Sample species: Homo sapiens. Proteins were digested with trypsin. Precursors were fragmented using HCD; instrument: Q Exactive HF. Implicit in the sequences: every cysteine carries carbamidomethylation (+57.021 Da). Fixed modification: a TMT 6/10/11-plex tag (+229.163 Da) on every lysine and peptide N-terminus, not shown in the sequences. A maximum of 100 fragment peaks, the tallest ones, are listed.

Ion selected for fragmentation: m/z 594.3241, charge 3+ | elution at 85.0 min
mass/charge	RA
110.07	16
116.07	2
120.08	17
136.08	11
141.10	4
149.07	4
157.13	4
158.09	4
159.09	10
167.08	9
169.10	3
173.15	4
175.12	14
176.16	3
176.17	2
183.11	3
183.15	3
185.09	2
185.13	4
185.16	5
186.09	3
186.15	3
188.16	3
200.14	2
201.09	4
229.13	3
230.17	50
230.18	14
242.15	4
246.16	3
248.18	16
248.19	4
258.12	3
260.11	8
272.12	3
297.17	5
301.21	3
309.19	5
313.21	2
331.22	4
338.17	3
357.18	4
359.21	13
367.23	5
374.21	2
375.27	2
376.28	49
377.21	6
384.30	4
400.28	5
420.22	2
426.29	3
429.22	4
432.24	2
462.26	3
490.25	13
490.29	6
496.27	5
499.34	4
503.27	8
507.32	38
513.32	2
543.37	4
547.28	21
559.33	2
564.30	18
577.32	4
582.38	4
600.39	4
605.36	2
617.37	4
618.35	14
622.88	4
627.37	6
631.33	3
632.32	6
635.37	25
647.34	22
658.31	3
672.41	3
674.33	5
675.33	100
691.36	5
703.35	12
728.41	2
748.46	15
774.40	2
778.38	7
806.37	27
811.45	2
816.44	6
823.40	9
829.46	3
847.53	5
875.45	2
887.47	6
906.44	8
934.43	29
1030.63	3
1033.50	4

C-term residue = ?
K = lysine.

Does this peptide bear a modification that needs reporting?
No, nothing to report.

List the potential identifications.
EMGQMQVLQMK (prob. 99%)

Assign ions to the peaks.
y1 376.28
y2 507.32
y3 635.37
y4 748.46
y5 847.53
b1 359.21
b2 490.25
b3 547.28
b4 675.33
b5 806.37
b6 934.43
b7 1033.50
y2-NH3 490.29
y3-H2O 617.37
y3-NH3 618.35
b4-NH3 658.31
a1 331.22
a2 462.26
a4 647.34
a5 778.38
a6 906.44
int(GQ-CO) 158.09
int(GQ) 186.09
int(LQ) 242.15
int(QM) 260.11
cleaved tag 230.17

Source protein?
DNA repair protein RAD50 (RAD50, Q92878), residues 1044 to 1054.

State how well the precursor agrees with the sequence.
The calculated value is m/z 594.3223, and the resulting error is +3.0 ppm.

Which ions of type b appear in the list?
b1, b2, b3, b4, b5, b6 and b7.